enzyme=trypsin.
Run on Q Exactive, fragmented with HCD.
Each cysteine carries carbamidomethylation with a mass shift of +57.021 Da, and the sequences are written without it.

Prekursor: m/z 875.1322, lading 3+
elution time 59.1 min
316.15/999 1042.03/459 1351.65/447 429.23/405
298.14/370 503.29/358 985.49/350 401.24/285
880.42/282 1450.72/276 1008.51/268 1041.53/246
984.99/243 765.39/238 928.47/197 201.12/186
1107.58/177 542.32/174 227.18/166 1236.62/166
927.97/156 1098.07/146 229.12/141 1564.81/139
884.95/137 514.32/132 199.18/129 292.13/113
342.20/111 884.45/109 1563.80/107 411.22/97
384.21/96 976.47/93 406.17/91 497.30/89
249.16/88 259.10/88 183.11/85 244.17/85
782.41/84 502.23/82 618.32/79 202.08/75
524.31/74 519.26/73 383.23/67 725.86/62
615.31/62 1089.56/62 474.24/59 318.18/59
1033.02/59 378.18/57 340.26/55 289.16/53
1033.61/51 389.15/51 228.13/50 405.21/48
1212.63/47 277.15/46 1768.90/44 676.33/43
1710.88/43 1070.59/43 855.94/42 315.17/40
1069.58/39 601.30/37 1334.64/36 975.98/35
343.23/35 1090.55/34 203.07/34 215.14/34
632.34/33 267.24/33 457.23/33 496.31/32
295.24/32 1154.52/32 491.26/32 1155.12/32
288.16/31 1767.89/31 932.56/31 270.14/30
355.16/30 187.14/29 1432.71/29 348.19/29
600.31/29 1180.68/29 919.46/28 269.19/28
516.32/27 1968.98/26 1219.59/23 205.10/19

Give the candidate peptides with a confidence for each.
  LSDLLLNSGFLVDEVKDFDTLNR, probability 90%

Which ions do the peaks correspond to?
316.15 [b3]; 1042.03 [y18²⁺ isotope]; 1351.65 [y11]; 429.23 [b4]; 298.14 [b3-H2O]; 503.29 [y4]; 985.49 [y17²⁺ isotope]; 401.24 [a4]; 880.42 [y7]; 1450.72 [y12]; 1008.51 [y8]; 1041.53 [y18²⁺]; 984.99 [y17²⁺]; 765.39 [y6]; 928.47 [y16²⁺ isotope]; 201.12 [b2]; 1107.58 [y9]; 542.32 [b5]; 227.18 [int(LL)]; 1236.62 [y10]; 927.97 [y16²⁺]; 1098.07 [y19²⁺]; 229.12 [int(DL)]; 1564.81 [y13 isotope]; 884.95 [y15²⁺ isotope]; 514.32 [a5]; 199.18 [int(LL-CO)]; 292.13 [int(SGF)]; 342.20 [int(DLL)]; 884.45 [y15²⁺]; 1563.80 [y13]; 411.22 [b4-H2O]; 976.47 [y17-NH3²⁺]; 406.17 [int(NSGF)]; 259.10 [int(NSG)]; 183.11 [b2-H2O]; 782.41 [y13²⁺]; 618.32 [y5]; 202.08 [int(NS)]; 524.31 [b5-H2O]; 725.86 [y12²⁺]; 1089.56 [y9-H2O]; 318.18 [int(GFL)]; 1033.02 [y18-NH3²⁺]; 340.26 [int(LLL)]; 289.16 [y2]; 228.13 [int(LN)]; 405.21 [int(SGFL)]; 1768.90 [y15 isotope]; 676.33 [y11²⁺]; 1710.88 [y14]; 855.94 [y14²⁺]; 315.17 [int(LNS)]; 601.30 [y5-NH3]; 975.98 [y17-H2O²⁺]; 1090.55 [y9-NH3]; 203.07 [int(SD)]; 215.14 [int(TL)]; 457.23 [int(LVDE)]; 288.16 [a3]; 1767.89 [y15]; 187.14 [int(TL-CO)]; 1432.71 [y12-H2O]; 600.31 [y5-H2O]; 1968.98 [y17]; 1219.59 [y10-NH3]; 205.10 [int(GF)]

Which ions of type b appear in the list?
b2, b3, b4 and b5.

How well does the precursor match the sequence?
The error is +7.9 ppm relative to the theoretical m/z of 875.1253.